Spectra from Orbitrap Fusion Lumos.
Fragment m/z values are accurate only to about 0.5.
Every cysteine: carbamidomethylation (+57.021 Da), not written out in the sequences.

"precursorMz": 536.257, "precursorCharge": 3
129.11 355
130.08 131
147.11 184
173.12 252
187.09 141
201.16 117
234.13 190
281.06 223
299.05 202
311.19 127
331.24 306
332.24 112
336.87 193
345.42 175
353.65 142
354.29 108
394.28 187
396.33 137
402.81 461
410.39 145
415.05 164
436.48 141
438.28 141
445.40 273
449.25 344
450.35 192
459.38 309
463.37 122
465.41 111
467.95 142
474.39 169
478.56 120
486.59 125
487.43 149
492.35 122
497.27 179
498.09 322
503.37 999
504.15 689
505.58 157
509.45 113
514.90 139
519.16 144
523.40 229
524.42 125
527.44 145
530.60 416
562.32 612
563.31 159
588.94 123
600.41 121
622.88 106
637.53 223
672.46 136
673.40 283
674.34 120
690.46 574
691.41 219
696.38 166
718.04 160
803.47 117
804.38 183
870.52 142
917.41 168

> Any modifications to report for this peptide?
Yep: phosphorylation on T3.

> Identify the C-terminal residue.
That is lysine (K).

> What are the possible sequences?
KNT[Phospho]HENIQLSQSK, 0.99

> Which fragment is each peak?
* 147.11 = y1
* 234.13 = y2
* 449.25 = y4
* 562.32 = y5
* 690.46 = y6
* 803.47 = y7
* 804.38 = b6
* 917.41 = b7
* 523.40 = b8++
* 129.11 = y1-H2O
* 353.65 = b6-H3PO4++
* 410.39 = b7-H3PO4++
* 474.39 = b8-H3PO4++
* 459.38 = y8++ or b7++
* 503.37 = p-H3PO4+++
* 530.60 = p-H2O+++
* 563.31 = y5 isotope
* 691.41 = y6 isotope

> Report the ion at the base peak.
The ion p-H3PO4+++ gives the peak at m/z 503.37; it corresponds to the whole peptide after loss of phosphoric acid.

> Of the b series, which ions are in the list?
b6, b7 and b8.

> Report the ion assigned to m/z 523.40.
m/z 523.40 is identified as b8++, representing the first 8 residues (KNTHENIQ), charge 2+.